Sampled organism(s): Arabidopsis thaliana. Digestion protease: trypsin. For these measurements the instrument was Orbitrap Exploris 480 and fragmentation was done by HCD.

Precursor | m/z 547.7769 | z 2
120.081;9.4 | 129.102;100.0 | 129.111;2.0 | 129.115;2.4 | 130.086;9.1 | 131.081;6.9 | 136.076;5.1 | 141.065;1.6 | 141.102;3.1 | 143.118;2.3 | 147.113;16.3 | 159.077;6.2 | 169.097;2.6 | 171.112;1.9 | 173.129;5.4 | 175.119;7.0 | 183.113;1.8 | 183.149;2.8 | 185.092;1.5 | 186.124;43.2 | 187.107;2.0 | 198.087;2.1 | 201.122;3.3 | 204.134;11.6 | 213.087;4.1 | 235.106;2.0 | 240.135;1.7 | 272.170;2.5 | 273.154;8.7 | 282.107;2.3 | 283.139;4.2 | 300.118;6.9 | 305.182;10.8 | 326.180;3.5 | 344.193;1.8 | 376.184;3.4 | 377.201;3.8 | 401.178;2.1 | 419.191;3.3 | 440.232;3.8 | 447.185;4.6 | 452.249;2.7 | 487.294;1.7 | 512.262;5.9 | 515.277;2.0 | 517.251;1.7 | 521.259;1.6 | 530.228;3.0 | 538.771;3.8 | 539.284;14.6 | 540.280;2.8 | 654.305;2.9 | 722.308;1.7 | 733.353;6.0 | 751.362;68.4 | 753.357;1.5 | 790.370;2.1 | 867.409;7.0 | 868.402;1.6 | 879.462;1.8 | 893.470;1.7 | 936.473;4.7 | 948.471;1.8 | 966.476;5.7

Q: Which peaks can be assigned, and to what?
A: 147.113: y1 +K, 204.134: y2 +G, 305.182: y3 +T, 452.249: y4 +F, 539.284: y5 +S, 654.305: y6 +D, 751.362: y7 +P, 376.184: y7^2+, 879.462: y8 +K, 440.232: y8^2+, 936.473: y9 +G, 512.262: y10^2+ +S, 159.077: b2 +AS, 344.193: b4 +GK, 790.370: b8, 129.102: y1-18, 130.086: y1-17, 186.124: y2-18, 187.107: y2-17, 733.353: y7-18, 141.065: b2-18, 198.087: b3-18, 326.180: b4-18, 131.081: a2, 538.771: parent-18^2+, 185.092: PD-28 internal, 213.087: PD internal, 235.106: SF internal, 273.154: SGK internal, 282.107: PDS-18 internal, 300.118: PDS internal, 447.185: PDSF internal, 120.081: immonium F

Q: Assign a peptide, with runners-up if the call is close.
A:
- ASGKPDSFTGK: 99%

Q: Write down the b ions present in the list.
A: b2, b4 and b8.